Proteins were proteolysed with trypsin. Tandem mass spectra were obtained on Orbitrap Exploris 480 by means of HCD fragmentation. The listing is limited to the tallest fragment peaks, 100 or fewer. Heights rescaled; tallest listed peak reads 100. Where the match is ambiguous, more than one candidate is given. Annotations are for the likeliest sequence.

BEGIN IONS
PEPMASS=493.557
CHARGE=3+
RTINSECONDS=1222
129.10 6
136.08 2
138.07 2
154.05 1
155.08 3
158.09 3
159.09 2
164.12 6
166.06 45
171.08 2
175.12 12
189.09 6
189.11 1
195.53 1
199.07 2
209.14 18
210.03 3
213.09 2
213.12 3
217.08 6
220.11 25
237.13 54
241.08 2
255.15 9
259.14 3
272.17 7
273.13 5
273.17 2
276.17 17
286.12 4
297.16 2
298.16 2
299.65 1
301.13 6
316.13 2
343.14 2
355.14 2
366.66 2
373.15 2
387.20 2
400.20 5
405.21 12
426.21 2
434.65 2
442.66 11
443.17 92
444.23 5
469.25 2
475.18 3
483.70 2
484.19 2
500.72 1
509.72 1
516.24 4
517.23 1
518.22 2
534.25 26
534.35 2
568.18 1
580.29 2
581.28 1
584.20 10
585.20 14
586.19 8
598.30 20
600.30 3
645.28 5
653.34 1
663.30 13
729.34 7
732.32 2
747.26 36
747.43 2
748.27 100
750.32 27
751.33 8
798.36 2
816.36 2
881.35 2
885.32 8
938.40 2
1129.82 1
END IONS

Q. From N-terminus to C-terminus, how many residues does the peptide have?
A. Length: 12 residues.

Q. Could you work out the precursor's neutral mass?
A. First m/z − 1.00728, then × 3: 1477.649 Da.

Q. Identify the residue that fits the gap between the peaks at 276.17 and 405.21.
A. For a gap of 129.04, the match is glutamate (E), with residue mass 129.04.

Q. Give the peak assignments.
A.
mz,ion
175.12,y1
276.17,y2
405.21,y3
534.25,y4
663.30,y5
938.40,y8
518.22,y9^2+
158.09,b2^2+
444.23,b3
598.30,b5
299.65,b5^2+
259.14,y2-17
387.20,y3-18
516.24,y4-18
517.23,y4-17
645.28,y5-18
298.16,b2-17
426.21,b3-18
580.29,b5-18
581.28,b5-17
798.36,b7-18
159.09,immonium W

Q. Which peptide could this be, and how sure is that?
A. KWEPGM[+15.9949]AEEETR
Match confidence: very high

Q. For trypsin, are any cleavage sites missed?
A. 1, C-terminal to K1.

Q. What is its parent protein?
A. Phosphoadenosine 5'-phosphosulfate reductase (cysH, Q8X7U3, Escherichia coli), residues 220 to 231.

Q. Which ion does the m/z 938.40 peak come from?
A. The peak at m/z 938.40 is assigned to y8, which represents the last 8 residues (GMAEEETR), charge 1+.

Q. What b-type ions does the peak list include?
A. b2, b3 and b5.